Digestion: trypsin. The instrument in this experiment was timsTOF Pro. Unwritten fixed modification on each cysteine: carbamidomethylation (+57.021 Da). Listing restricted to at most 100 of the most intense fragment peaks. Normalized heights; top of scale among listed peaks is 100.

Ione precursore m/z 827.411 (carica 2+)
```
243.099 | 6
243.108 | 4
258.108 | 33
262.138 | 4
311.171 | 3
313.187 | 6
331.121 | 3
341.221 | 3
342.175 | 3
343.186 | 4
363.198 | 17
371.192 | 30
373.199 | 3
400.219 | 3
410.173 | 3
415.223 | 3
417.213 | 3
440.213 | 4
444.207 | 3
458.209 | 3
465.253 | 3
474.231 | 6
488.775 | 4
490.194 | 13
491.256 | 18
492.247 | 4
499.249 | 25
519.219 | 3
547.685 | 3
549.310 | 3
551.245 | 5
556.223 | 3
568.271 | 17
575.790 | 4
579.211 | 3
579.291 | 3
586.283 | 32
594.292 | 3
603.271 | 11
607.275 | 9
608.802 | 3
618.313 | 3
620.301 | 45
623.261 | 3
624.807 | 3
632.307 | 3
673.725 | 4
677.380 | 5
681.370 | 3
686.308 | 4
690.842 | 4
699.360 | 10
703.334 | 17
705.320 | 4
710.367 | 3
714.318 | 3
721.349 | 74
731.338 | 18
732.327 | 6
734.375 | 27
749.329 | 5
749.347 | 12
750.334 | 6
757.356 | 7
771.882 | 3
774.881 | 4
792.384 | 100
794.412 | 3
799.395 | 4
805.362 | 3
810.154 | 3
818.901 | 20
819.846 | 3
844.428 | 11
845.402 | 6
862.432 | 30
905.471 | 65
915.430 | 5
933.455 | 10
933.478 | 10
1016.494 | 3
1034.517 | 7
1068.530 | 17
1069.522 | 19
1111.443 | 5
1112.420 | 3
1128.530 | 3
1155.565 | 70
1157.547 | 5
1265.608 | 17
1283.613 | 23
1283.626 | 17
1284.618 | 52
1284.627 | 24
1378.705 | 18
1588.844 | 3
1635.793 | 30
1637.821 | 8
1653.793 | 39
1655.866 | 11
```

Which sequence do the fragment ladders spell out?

The precursor's neutral mass is 1652.807 Da, given m/z 827.411 and charge 2+.

y ladder as read from the C-terminus, with water plus a proton (19.018) as the base:
y? 363.198: +344.180 = a gap, left open
y? 491.256: +128.058 = Q
y? 620.301: +129.045 = E
y? 721.349: +101.048 = T
y? 792.384: +71.035 = A
y? 905.471: +113.087 = L/I
y? 1068.530: +163.059 = Y
y? 1155.565: +87.035 = S
y? 1283.626: +128.061 = Q
From the last y ion to the whole peptide (MH+): 370.19 = a gap, left open

From a start of one proton (1.007), the b ions read from the N-terminal end:
b? 258.108: +257.101 = a gap consistent with A + W, or C(+57.02) + P, or E + Q
b? 371.192: +113.084 = L/I
b? 499.249: +128.057 = Q
b? 586.283: +87.034 = S
b? 749.347: +163.064 = Y
b? 862.432: +113.085 = L/I
b? 933.478: +71.046 = A
b? 1034.517: +101.039 = T

Result: {257.101}LQSYLATEQ{344.180}, incomplete where a mass is shown. Read L as L or I.

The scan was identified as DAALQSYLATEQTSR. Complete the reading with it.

DAA accounts for the 257.101 gap (calc. 257.101).
TSR accounts for the 344.180 gap (calc. 344.181).
Whole peptide: calculated 1652.801 Da, measured 1652.807.

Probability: 99%
Marked peaks:
b3+ 258.108
int ALQ 313.187
y3+ 363.198
b4+ 371.192
int ALQS 400.219
y4-NH3+ 474.231
y4+ 491.256
int LQSY 492.247
b5+ 499.249
b6-H2O+ 568.271
b6+ 586.283
y5-NH3+ 603.271
y5+ 620.301
y6-H2O+ 703.334
y6+ 721.349
b7-H2O+ 731.338
b7-NH3+ 732.327
y13++ 734.375
b7+ 749.347
y7+ 792.384
parent-NH3++ 818.901
b8-H2O+ 844.428
b8-NH3+ 845.402
b8+ 862.432
y8+ 905.471
b9+ 933.478
b10-H2O+ 1016.494
b10+ 1034.517
y9+ 1068.530
y10+ 1155.565
y11-H2O+ 1265.608
y11+ 1283.626
y11+ isotope 1284.627
y12-H2O+ 1378.705